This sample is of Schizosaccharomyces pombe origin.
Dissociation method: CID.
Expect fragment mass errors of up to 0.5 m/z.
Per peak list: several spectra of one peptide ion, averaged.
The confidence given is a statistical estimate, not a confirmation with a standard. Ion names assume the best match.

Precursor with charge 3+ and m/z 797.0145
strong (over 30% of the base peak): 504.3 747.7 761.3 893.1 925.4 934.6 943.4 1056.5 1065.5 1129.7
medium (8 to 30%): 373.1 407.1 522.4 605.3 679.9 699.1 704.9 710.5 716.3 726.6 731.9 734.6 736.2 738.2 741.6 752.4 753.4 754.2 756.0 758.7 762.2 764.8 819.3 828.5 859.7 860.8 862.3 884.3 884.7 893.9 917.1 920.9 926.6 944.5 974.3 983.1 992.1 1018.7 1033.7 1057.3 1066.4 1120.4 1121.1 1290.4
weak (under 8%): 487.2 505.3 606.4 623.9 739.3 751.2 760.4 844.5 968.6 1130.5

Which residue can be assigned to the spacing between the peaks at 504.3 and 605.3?
Gap of 101.0 observed, consistent with residue mass 101.0 for threonine (T).

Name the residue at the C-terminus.
Leucine or isoleucine, L/I.

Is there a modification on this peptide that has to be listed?
Yes, namely oxidation on M18.

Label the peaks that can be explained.
b16++ = 943.4, y15++ = 934.6, b19++ = 1129.7, b18++ = 1065.5, b18-H2O++ = 1056.5, b15++ = 893.1, y4 = 504.3, b17-H2O++ or y16-H2O++ = 983.1, y5 = 605.3, b12-H2O++ = 704.9, b14++ = 828.5, y14++ = 860.8, y16++ or b17++ = 992.1, y6-H2O = 716.3, y7 = 862.3, b13++ = 764.8, y3 or b4 = 407.1, b5 = 522.4, b14-H2O++ = 819.3, y5 isotope = 606.4, y7-H2O = 844.5, y4 isotope = 505.3, y4-NH3 = 487.2

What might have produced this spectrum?
1. GTFTDFENTFEHTQETPM[Oxidation]QL, probability 99%